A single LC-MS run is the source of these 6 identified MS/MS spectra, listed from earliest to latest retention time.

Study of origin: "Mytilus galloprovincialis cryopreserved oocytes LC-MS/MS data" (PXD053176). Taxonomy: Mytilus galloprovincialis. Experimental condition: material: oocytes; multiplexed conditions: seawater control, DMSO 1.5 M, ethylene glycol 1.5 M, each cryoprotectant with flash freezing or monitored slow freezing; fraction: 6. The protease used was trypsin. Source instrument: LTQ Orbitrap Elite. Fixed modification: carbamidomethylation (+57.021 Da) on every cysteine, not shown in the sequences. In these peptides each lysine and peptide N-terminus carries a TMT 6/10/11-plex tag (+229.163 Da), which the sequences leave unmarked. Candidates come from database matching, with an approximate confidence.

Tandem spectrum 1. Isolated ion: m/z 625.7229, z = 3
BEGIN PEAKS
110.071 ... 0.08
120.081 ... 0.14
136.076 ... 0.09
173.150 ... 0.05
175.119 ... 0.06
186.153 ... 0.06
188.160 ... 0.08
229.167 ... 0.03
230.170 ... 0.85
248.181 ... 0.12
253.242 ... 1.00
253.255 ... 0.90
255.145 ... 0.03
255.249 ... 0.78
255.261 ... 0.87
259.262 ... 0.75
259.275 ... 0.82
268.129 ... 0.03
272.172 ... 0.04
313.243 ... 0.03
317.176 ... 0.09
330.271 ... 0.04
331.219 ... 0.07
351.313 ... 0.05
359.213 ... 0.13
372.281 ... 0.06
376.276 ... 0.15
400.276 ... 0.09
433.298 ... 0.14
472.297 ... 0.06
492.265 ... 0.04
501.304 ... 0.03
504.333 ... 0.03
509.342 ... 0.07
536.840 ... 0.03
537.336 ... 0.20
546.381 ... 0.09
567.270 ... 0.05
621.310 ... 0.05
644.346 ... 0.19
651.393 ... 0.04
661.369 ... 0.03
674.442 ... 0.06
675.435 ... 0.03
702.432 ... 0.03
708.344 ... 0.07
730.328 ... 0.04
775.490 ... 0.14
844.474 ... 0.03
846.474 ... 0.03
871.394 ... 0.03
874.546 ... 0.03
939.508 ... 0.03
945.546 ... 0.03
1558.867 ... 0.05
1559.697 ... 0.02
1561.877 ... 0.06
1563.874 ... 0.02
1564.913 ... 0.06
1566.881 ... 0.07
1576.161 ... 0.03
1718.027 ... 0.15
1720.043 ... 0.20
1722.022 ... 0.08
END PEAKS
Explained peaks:
376.28,y1+ +K
433.30,y2+ +G
546.38,y3+ +L
674.44,y4+ +Q
775.49,y5+ +T
702.43,y9++
359.21,b1+ +E
472.30,b2+ +L
644.35,b4+ +GD
501.30,b5++ +K
331.22,a1+
230.17,intact tag
Best candidate: ELGDKVTQLGK
Reliability: fairly confident
Theoretical neutral mass: 1874.1445 Da | Intensity explained: 20% | Bonds covered: 9 of 10 | Order taken from the database: G3-D4

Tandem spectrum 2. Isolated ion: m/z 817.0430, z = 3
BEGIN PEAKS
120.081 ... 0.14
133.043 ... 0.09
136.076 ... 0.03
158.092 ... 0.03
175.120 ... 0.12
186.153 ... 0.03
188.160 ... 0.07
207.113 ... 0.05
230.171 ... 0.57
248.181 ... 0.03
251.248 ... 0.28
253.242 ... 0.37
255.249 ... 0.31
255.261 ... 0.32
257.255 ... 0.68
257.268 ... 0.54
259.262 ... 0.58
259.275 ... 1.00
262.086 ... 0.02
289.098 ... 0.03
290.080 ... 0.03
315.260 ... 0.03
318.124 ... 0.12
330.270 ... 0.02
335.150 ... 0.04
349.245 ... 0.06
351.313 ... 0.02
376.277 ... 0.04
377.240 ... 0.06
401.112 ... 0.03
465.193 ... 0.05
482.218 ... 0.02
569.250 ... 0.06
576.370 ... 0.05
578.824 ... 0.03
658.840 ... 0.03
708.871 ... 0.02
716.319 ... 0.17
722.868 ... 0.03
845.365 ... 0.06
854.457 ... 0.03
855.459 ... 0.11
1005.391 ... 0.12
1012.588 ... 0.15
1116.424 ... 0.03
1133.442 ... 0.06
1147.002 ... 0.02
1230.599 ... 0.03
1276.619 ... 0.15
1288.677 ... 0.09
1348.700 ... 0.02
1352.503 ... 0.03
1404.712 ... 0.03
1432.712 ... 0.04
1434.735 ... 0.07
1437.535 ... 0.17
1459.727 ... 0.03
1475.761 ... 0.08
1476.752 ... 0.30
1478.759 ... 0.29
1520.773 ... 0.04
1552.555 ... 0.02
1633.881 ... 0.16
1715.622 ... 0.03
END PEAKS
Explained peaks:
175.12,y1+ +R
335.15,y2+ +C
482.22,y3+ +F
569.25,y4+ +S
716.32,y5+ +F
845.37,y6+ +E
1005.39,y7+ +C
1133.44,y8+ +Q
1437.54,y11+ +SGC
1552.56,y12+ +D
1715.62,y13+ +Y
377.24,b1+ +F
1012.59,b4+ +KYD
578.82,b6++ +SG
658.84,b7++ +C
722.87,b8++ +Q
158.09,y1-NH3+
318.12,y2-NH3+
465.19,y3-NH3+
1116.42,y8-NH3+
349.25,a1+
120.08,imm F
133.04,imm C(cam)
136.08,imm Y
230.17,intact tag
Best candidate: FKYDSGCQCEFSFCR
Reliability: confident
Theoretical neutral mass: 2448.1067 Da | Intensity explained: 28% | Bonds covered: 13 of 14 | Order taken from the database: S5-G6

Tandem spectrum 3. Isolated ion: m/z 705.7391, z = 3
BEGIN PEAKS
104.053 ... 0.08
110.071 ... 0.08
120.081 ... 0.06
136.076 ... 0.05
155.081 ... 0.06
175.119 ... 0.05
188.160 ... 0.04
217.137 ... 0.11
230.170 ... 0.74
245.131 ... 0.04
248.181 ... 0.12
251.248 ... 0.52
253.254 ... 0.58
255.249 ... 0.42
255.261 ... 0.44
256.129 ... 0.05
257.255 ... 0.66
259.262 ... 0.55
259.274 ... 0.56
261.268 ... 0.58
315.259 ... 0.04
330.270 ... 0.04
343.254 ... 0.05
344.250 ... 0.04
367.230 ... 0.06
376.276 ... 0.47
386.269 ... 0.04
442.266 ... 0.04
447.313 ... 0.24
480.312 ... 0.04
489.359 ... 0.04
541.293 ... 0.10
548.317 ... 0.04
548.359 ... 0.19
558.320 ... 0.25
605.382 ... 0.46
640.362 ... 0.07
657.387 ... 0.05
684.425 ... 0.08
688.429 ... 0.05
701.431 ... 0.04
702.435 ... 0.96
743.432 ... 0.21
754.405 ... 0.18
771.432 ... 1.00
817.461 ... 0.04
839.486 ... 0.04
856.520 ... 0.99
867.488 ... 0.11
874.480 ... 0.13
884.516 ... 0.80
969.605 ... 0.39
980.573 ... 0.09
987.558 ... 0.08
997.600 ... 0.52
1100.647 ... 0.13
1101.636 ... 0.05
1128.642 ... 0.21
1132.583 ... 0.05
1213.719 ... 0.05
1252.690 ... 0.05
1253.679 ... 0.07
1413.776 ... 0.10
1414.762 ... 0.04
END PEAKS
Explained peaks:
376.28,y1+ +K
447.31,y2+ +A
548.36,y3+ +T
605.38,y4+ +G
702.44,y5+ +P
817.46,y6+ +D
874.48,y7+ +G
987.56,y8+ +L
386.27,b1+ +R
558.32,b3+ +GD
657.39,b4+ +V
771.43,b5+ +N
884.52,b6+ +L
997.60,b7+ +L
1128.64,b8+ +M
1413.78,b11+ +LGD
684.43,y5-H2O+
541.29,b3-NH3+
640.36,b4-NH3+
754.41,b5-NH3+
867.49,b6-NH3+
980.57,b7-NH3+
743.43,a5+
856.52,a6+
969.61,a7+
1100.65,a8+
155.08,internal PG
217.14,internal LM-CO
245.13,internal LM
256.13,internal PGT
104.05,imm M
230.17,intact tag
Best candidate: RGDVNLLMLGDPGTAK
Reliability: confident
Theoretical neutral mass: 2114.1924 Da | Intensity explained: 62% | Bonds covered: 14 of 15 | Order taken from the database: G2-D3

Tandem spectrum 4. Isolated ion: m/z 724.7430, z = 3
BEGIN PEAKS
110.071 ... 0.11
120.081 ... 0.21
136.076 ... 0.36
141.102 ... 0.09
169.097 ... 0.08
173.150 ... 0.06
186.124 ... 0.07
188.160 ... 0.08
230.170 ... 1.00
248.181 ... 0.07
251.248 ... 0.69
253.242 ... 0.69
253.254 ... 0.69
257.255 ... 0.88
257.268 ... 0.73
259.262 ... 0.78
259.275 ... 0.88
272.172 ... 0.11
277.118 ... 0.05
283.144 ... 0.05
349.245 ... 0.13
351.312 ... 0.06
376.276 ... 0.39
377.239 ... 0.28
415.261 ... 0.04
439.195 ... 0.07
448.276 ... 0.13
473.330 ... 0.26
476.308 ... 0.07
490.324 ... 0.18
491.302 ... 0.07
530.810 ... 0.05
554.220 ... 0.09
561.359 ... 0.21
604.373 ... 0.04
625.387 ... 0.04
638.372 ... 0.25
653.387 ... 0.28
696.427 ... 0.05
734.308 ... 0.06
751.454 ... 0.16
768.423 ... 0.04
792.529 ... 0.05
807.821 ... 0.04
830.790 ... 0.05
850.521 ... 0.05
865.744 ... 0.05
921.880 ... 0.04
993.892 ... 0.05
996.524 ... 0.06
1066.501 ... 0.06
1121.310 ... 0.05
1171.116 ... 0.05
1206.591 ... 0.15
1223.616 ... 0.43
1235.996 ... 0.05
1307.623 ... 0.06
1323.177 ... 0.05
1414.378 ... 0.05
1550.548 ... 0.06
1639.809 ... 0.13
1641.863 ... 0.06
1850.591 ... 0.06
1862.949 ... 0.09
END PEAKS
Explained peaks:
376.28,y1+ +K
491.30,y2+ +D
638.37,y3+ +F
751.45,y4+ +I
850.52,y5+ +V
377.24,b1+ +F
490.32,b2+ +I
653.39,b3+ +Y
1223.62,b8+
1206.59,b8-NH3+
349.25,a1+
625.39,a3+
120.08,imm F
136.08,imm Y
230.17,intact tag
Best candidate: FIYPSRDDVVIFDK
Reliability: confident
Theoretical neutral mass: 2171.2032 Da | Intensity explained: 32% | Bonds covered: 9 of 13 | Order taken from the database: P4-D8

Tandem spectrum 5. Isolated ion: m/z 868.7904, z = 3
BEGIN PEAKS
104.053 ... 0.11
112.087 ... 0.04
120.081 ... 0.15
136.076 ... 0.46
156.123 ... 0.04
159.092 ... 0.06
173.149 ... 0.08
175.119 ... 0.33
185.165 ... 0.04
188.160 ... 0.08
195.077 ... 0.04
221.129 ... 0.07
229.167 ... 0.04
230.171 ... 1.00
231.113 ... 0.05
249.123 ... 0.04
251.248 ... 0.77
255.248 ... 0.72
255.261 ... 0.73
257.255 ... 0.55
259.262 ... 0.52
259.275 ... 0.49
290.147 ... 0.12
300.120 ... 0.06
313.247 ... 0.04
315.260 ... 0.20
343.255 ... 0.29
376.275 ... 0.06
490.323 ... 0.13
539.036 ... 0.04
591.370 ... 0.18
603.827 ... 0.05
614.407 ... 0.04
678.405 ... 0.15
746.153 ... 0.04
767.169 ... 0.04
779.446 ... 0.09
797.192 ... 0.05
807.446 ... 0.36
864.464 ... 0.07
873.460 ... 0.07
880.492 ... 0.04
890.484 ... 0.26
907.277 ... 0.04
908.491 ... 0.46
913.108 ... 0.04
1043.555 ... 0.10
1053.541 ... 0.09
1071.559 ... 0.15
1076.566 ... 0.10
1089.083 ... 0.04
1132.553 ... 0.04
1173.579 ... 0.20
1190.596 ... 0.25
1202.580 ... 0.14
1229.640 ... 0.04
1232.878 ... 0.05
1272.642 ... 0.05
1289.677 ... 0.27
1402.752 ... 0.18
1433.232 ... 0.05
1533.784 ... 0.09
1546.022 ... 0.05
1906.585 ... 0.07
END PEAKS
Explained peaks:
175.12,y1+ +R
290.15,y2+ +D
890.48,y5+ +NKE
1076.57,y6+ +W
1190.60,y7+ +N
1289.68,y8+ +V
1402.75,y9+ +L
1533.78,y10+ +M
343.26,b1+ +L
490.32,b2+ +F
591.37,b3+ +T
678.41,b4+ +S
807.45,b5+ +E
908.49,b6+ +T
1071.56,b7+ +Y
1202.58,b8+ +M
873.46,y5-NH3+
1173.58,y7-NH3+
1272.64,y8-NH3+
1053.54,b7-H2O+
315.26,a1+
779.45,a5+
880.49,a6+
1043.56,a7+
221.13,internal FT-CO
231.11,internal FT-H2O
249.12,internal FT
104.05,imm M
112.09,imm R-NH3
120.08,imm F
136.08,imm Y
159.09,imm W
230.17,intact tag
Best candidate: LFTSETYMLVNWNKEDR
Reliability: confident
Theoretical neutral mass: 2603.3460 Da | Intensity explained: 56% | Bonds covered: 14 of 16 | Order taken from the database: N13-E15

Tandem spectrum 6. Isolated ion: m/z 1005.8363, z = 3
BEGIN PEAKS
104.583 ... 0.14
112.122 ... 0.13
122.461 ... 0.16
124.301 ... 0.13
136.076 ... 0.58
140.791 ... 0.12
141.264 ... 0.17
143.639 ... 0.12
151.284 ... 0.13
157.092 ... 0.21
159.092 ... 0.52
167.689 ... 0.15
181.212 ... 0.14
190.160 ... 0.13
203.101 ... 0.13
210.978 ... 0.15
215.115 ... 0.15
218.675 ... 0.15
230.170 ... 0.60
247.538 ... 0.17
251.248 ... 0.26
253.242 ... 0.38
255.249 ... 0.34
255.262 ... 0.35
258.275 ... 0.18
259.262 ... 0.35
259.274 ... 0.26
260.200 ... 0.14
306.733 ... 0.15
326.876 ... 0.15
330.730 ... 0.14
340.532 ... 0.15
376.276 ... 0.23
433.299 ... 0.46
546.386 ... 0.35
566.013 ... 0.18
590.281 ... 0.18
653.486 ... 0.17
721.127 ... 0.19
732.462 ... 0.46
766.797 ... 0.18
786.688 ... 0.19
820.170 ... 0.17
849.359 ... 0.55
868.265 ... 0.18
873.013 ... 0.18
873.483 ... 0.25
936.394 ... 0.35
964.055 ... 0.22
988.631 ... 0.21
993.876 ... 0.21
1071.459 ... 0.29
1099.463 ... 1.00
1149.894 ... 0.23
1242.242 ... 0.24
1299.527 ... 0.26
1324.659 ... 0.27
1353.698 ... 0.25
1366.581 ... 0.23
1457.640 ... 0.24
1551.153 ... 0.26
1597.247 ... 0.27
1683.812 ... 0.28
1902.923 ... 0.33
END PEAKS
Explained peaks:
376.28,y1+ +K
433.30,y2+ +G
546.39,y3+ +I
732.46,y4+ +W
590.28,b3+ +DMN
849.36,b6+ +SGD
936.39,b7+ +S
1099.46,b8+ +Y
1071.46,a8+
136.08,imm Y
159.09,imm W
230.17,intact tag
Best candidate: DMNSGDSYIIDNGSQGLWTWIGK
Reliability: fairly confident
Theoretical neutral mass: 3014.4850 Da | Intensity explained: 35% | Bonds covered: 8 of 22 | Order taken from the database: D1-N3, S4-D6, I9-T19